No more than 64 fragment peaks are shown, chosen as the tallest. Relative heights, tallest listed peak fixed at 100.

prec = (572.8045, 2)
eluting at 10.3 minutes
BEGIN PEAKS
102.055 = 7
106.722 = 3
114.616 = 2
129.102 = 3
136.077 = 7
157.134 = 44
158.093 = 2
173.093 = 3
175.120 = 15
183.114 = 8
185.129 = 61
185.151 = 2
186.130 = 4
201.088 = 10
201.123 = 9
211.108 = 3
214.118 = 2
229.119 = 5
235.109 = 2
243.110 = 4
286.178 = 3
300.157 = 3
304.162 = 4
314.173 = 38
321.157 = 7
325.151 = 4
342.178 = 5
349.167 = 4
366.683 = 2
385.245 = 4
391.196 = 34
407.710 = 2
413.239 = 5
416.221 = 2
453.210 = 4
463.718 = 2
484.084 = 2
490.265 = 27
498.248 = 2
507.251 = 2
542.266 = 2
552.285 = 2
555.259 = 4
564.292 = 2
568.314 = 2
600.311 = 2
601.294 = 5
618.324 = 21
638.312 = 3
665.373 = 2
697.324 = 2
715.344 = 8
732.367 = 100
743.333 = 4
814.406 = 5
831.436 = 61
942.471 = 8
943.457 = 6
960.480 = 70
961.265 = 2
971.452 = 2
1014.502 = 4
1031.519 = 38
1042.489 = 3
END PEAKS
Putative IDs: {"LAEVNQVSER": "99%"}
Elemental formula: C47H81N15O18 | Monoisotopic mass: 1143.5884 Da | Precursor mass error: +5.3 ppm | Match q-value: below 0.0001 | Measured neutral mass: 1143.594 Da | Order not shown by the fragments: none
Fragment annotation: 102.06 -> E immonium | 157.13 -> a2 | 158.09 -> y1-NH3 | 173.09 -> internal-AE-CO | 175.12 -> y1 | 185.13 -> b2 | 201.09 -> internal-AE | 201.12 -> internal-EV-CO | 211.11 -> internal-EV-H2O | 214.12 -> internal-VN | 229.12 -> internal-EV | 243.11 -> internal-NQ | 286.18 -> a3 | 300.16 -> internal-AEV | 304.16 -> y2 | 314.17 -> b3 | 342.18 -> internal-VNQ | 385.25 -> a4 | 391.20 -> y3 | 407.71 -> y7-NH3++ | 413.24 -> b4 | 416.22 -> y7++ | 490.27 -> y4 | 564.29 -> prec-NH3++ | 600.31 -> y5-H2O | 601.29 -> y5-NH3 | 618.32 -> y5 | 638.31 -> b6-NH3 | 715.34 -> y6-NH3 | 732.37 -> y6 | 814.41 -> y7-NH3 | 831.44 -> y7 | 942.47 -> y8-H2O | 943.46 -> y8-NH3 | 960.48 -> y8 | 1031.52 -> y9

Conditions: The sample derives from Acididesulfobacillus acetoxydans. Conditions of this sample: strain: DSM 29876; material: cells; medium: anoxic basal medium with glycerol and yeast extract; time: mid-exponential phase; treatment: nitrate as electron acceptor (20 mM nitrate). The proteins underwent trypsin digestion. Setup: Orbitrap Exploris 480, HCD.